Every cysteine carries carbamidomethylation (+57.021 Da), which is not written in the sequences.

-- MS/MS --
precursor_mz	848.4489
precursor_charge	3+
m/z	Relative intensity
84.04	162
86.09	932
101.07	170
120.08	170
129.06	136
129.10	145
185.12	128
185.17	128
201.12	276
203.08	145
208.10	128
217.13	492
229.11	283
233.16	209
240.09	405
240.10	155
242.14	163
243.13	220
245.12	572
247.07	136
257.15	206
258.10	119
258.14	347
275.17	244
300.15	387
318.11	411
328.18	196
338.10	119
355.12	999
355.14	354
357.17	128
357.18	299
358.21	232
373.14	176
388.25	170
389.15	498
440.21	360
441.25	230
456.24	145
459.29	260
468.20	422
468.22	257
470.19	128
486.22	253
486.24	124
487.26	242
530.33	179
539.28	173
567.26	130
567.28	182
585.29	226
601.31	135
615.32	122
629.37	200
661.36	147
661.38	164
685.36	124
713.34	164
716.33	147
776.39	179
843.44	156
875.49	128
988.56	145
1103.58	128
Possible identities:
1) EQDLVQPFIEGLADIVDMAAIQK | 99%
Mods: none | Elemental formula: C113H183N27O37S | Monoisotopic mass: 2542.2989 Da | Mass error: +10.2 ppm | Neutral mass: 2542.325 Da | Residues whose order the peaks leave open: E1-D3, P7-A13, I15-V16, A20-I21, Q22-K23
Interpreted peaks:
* 275.17 = y2
* 459.29 = y4
* 530.33 = y5
* 661.36 = y6
* 776.39 = y7
* 988.56 = y9
* 1103.58 = y10
* 373.14 = b3
* 486.22 = b4
* 585.29 = b5
* 713.34 = b6
* 257.15 = y5-NH3++
* 240.10 = b2-H2O
* 355.12 = b3-H2O
* 468.20 = b4-H2O
* 567.28 = b5-H2O
* 389.15 = internal DMAA
* 456.24 = internal QDLV
* 487.26 = internal PFIE

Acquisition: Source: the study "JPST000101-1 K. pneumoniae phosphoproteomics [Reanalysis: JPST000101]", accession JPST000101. Sample: Klebsiella pneumoniae. Recorded for this sample: extract: phosphopeptide enrichment. The peptides come from proteins digested with trypsin. MS/MS acquired on TripleTOF 5600.